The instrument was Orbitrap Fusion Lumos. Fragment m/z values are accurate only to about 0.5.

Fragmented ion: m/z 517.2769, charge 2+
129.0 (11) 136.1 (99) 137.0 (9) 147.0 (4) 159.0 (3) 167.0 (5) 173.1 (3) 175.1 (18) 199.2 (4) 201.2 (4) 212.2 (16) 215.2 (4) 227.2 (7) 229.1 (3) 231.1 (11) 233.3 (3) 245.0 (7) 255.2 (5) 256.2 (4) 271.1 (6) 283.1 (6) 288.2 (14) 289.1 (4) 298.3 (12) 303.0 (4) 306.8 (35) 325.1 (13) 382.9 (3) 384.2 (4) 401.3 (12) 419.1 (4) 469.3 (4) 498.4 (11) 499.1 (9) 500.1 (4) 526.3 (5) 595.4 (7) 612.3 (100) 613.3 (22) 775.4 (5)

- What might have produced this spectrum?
  #1 [-17.0265]-QFYPNLIR - 99%

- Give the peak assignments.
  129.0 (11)[?] 136.1 (99)[Y immonium] 137.0 (9)[?] 147.0 (4)[?] 159.0 (3)[?] 167.0 (5)[?] 173.1 (3)[?] 175.1 (18)[y1] 199.2 (4)[?] 201.2 (4)[?] 212.2 (16)[?] 215.2 (4)[?] 227.2 (7)[?] 229.1 (3)[?] 231.1 (11)[a2] 233.3 (3)[?] 245.0 (7)[?] 255.2 (5)[?] 256.2 (4)[?] 271.1 (6)[y2-NH3] 283.1 (6)[?] 288.2 (14)[y2] 289.1 (4)[?] 298.3 (12)[?] 303.0 (4)[?] 306.8 (35)[y5^2+] 325.1 (13)[?] 382.9 (3)[?] 384.2 (4)[y3-NH3] 401.3 (12)[y3] 419.1 (4)[?] 469.3 (4)[?] 498.4 (11)[y4-NH3] 499.1 (9)[?] 500.1 (4)[?] 526.3 (5)[?] 595.4 (7)[y5-NH3] 612.3 (100)[y5] 613.3 (22)[y5 iso1] 775.4 (5)[y6]